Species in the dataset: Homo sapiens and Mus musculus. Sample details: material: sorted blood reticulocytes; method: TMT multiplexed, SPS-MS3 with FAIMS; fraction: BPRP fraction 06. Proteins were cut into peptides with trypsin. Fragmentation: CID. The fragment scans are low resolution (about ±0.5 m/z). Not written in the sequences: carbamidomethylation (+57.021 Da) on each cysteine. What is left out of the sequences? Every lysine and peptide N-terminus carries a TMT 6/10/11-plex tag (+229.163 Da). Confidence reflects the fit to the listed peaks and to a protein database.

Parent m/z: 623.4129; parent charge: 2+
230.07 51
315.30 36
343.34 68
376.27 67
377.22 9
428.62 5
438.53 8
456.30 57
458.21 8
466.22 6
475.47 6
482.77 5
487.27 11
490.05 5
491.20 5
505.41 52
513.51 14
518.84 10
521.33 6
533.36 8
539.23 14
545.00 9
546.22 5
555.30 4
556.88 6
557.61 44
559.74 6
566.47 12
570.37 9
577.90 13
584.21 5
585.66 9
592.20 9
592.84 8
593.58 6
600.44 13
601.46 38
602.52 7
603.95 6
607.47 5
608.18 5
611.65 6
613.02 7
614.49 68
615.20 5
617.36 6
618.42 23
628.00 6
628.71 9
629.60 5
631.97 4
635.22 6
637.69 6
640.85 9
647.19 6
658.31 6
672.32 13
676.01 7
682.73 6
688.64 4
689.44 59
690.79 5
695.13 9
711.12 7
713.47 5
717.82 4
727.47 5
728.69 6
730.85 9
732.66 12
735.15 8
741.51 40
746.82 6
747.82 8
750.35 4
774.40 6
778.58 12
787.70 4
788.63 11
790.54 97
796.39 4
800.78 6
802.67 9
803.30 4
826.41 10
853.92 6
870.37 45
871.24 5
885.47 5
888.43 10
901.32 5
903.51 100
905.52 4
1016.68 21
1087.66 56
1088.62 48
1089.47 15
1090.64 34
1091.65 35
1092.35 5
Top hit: LLTALEK
Estimated probability: 90%
Mods: only the fixed ones | Molecular formula: C52[13C]8H106N10[15N]2O15 | Monoisotopic mass: 1244.8110 Da | Bond coverage: 6 of 6
What each peak is: 903.51: y6, 790.54: y5, 343.34: b1, 614.49: precursor-18(2+), 376.27: y1, 689.44: y4, 456.30: b2, 505.41: y2, 870.37: b6, 557.61: b3, 741.51: b5, 315.30: a1, 618.42: y3, 539.23: b3-18, 672.32: y4-17, 600.44: y3-18 or a4, 487.27: y2-18, 377.22: y1 M+1, 438.53: b2-18, 871.24: b6 M+1, 885.47: y6-18